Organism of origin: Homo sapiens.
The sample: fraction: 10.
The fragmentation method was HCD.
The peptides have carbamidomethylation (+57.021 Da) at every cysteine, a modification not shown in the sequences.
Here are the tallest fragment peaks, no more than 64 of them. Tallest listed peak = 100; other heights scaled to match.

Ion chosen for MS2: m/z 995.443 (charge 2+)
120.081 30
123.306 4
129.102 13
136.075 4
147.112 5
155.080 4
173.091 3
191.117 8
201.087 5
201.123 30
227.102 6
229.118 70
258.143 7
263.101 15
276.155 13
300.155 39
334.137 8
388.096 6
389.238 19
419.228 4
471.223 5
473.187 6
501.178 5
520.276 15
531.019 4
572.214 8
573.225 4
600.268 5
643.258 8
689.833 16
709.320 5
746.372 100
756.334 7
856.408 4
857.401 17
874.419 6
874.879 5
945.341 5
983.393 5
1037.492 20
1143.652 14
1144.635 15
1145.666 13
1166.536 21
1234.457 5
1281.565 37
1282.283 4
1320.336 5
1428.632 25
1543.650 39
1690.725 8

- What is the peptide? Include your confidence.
  1. VEAFDFDEYQPEMLEK (very strong)

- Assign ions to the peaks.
  120.081 Imm-F, 129.102 y1-H2O, 136.075 Imm-Y, 147.112 y1, 173.091 internal-EA-CO, 201.087 internal-EA, 201.123 a2, 227.102 internal-PE, 229.118 b2, 258.143 y2-H2O, 263.101 internal-FD, 276.155 y2, 300.155 b3, 334.137 internal-AFD, 389.238 y3, 471.223 internal-PEML, 520.276 y4, 600.268 internal-PEMLE, 709.320 b6, 746.372 y6, 857.401 y7-NH3, 1037.492 y8, 1166.536 y9, 1281.565 y10, 1428.632 y11, 1543.650 y12, 1690.725 y13

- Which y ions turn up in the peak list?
  y1, y2, y3, y4, y6, y8, y9, y10, y11, y12 and y13.

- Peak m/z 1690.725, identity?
  The peak at m/z 1690.725 belongs to y13, i.e. the last 13 residues (FDFDEYQPEMLEK), charge 1+.